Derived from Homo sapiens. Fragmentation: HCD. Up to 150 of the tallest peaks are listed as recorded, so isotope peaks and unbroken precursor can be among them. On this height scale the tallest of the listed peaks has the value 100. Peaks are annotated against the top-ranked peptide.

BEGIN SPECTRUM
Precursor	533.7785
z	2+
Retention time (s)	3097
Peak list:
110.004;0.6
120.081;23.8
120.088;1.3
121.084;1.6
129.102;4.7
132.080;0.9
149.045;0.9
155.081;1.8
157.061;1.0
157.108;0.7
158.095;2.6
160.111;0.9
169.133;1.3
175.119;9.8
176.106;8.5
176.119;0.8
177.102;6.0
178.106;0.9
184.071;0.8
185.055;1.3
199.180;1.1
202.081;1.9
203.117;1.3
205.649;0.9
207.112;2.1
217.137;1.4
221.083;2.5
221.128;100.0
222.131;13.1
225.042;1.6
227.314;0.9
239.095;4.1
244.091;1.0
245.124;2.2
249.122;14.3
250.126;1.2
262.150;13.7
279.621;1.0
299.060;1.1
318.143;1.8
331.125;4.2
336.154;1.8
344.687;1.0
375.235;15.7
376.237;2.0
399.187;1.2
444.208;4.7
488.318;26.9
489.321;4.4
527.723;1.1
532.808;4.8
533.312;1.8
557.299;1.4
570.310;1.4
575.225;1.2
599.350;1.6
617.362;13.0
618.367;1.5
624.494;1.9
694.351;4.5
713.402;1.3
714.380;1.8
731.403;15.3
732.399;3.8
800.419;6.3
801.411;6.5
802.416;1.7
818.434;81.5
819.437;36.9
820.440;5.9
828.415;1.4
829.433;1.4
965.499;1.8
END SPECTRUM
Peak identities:
m/z 221.13: a2
m/z 818.43: y7
m/z 819.44: y7 iso1
m/z 488.32: y4
m/z 120.08: imm. F
m/z 375.24: y3
m/z 731.40: y6
m/z 249.12: b2
m/z 262.15: y2
m/z 222.13: a2 iso1
m/z 617.36: y5
m/z 175.12: y1
m/z 801.41: y7-NH3
m/z 800.42: y7-H2O
m/z 820.44: y7 iso2
m/z 444.21: int(SNEL)
m/z 489.32: y4 iso1
m/z 331.13: int(SNE)
m/z 158.10: y1-NH3
m/z 245.12: y2-NH3
m/z 376.24: y3 iso1
m/z 202.08: int(SN)
m/z 318.14: b3-H2O
m/z 336.15: b3
m/z 714.38: y6-NH3
m/z 965.50: y8
m/z 802.42: y7-NH3 iso1
m/z 599.35: y5-H2O
m/z 121.08: imm. F iso1
m/z 618.37: y5 iso1
m/z 250.13: b2 iso1
m/z 244.09: int(NE)
m/z 184.07: int(SN-H2O)
m/z 157.11: y1-H2O
Best hit: TFSNELISR
Conf.: 99%
Modifications: none; Chemical formula: C46H75N13O16; Theoretical neutral mass: 1065.5455 Da; Mass error: -2.8 ppm; Backbone bonds with an ion: 8 of 8; Residues the ladder does not order: none